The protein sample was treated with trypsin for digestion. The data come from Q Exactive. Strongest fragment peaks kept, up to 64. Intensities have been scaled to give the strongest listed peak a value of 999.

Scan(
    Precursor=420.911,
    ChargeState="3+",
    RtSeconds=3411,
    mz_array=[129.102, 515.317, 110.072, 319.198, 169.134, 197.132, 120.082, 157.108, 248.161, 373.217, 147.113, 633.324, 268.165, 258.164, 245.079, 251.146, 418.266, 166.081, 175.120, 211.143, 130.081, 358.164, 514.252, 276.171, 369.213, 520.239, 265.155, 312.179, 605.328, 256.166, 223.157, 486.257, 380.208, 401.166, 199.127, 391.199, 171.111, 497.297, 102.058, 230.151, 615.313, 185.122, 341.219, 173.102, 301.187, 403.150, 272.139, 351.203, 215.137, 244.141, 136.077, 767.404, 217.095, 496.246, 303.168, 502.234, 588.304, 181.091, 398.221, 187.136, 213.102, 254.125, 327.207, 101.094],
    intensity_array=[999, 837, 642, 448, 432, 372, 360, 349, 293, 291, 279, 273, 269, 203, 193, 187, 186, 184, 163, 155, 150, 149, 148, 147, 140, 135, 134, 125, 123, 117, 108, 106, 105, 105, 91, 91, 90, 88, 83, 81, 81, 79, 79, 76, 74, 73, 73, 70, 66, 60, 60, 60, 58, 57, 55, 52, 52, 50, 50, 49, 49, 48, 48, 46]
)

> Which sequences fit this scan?
* FKDEIIPVATK	99%

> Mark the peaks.
147.11 -> y1, 248.16 -> y2, 319.20 -> y3, 418.27 -> y4, 515.32 -> y5, 258.16 -> y5++, 276.17 -> b2, 391.20 -> b3, 520.24 -> b4, 633.32 -> b5, 129.10 -> y1-H2O, 230.15 -> y2-H2O, 301.19 -> y3-H2O, 502.23 -> b4-H2O, 615.31 -> b5-H2O, 605.33 -> a5, 268.17 -> int. PVA, 358.16 -> int. DEI, 369.21 -> int. PVAT, 486.26 -> int. KDEI, 120.08 -> immonium F

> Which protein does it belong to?
acetyl-CoA C-acyltransferase (KY290_037776, A0ABQ7TWZ4), residues 236 to 246.

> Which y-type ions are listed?
y1, y2, y3, y4 and y5.

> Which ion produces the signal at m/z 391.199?
m/z 391.199, ion b3, the first 3 residues (FKD), charge 1+.